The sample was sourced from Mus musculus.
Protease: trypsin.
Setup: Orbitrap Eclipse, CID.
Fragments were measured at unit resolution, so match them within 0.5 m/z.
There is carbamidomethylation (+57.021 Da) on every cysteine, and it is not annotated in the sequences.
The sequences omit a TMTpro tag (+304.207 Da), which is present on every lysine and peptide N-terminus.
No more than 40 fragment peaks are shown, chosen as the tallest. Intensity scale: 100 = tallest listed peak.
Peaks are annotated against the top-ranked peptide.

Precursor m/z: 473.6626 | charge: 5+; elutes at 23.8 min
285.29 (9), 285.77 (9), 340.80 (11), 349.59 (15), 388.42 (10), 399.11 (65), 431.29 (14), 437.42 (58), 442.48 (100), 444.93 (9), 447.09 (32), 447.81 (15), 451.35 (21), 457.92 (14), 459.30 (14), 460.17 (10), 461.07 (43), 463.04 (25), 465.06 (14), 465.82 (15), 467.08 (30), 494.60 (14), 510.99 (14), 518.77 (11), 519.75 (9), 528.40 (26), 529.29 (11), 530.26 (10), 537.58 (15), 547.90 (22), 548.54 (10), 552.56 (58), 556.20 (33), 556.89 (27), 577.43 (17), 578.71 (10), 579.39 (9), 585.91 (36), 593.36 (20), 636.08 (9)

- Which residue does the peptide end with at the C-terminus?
  Lysine, K.

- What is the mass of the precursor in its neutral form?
  The expression (m/z − 1.00728) × 5 evaluates to 2363.277 Da.

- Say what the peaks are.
  451.35 is y(1) +K | 437.42 is y(6)+++ | 285.77 is b(2)++ +HQ | 528.40 is b(7)++ | 585.91 is b(8)++ +D

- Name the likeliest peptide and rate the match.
    HQQGQGDDSSHKK: fairly high

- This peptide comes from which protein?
  Dual specificity tyrosine-phosphorylation-regulated kinase 1A (Dyrk1a, Q61214), residues 119 to 131.

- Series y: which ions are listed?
  y1 and y6.

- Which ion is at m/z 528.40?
  The ion at m/z 528.40 is b(7)++, corresponding to the first 7 residues (HQQGQGD), charge 2+.